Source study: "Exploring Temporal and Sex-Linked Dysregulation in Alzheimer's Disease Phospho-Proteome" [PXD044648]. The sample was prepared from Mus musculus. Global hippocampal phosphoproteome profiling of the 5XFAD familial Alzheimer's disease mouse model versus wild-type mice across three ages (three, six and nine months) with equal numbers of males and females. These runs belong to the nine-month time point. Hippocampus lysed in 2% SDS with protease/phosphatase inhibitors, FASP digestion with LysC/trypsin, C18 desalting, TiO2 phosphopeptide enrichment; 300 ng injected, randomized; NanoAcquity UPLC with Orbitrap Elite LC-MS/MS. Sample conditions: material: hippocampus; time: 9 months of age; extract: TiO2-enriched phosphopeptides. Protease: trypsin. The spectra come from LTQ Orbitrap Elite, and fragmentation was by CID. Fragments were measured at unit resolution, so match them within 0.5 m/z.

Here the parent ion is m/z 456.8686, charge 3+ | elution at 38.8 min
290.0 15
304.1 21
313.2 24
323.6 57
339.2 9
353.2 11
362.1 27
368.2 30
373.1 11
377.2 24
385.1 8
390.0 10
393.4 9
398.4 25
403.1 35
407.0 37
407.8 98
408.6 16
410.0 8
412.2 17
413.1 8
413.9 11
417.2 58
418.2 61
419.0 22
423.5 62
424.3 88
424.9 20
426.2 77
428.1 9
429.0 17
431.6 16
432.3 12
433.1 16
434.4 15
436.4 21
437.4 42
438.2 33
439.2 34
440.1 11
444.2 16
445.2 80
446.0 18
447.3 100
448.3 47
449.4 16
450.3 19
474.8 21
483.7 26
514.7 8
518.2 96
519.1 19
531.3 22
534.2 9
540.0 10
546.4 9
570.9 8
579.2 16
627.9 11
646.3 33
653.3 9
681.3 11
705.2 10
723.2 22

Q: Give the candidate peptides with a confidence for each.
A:
1) RVS[Phospho]GDGAQDLDR: 99%

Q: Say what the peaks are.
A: b7-H3PO4++ 313.2 | y5++ 323.6 | b7++ 362.1 | b8-H3PO4++ 377.2 | y3 403.1 | precursor-H3PO4+++ 424.3 | b8++ 426.2 | y8++ 445.2 | b9++ 483.7 | y4 518.2 | y4 isotope 519.1 | y5 646.3 | b7 723.2

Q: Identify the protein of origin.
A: Insulin receptor substrate 2 (Irs2, P81122), residues 554 to 565.

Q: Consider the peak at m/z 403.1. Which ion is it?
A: m/z 403.1 represents y3, namely the last 3 residues (LDR), charge 1+.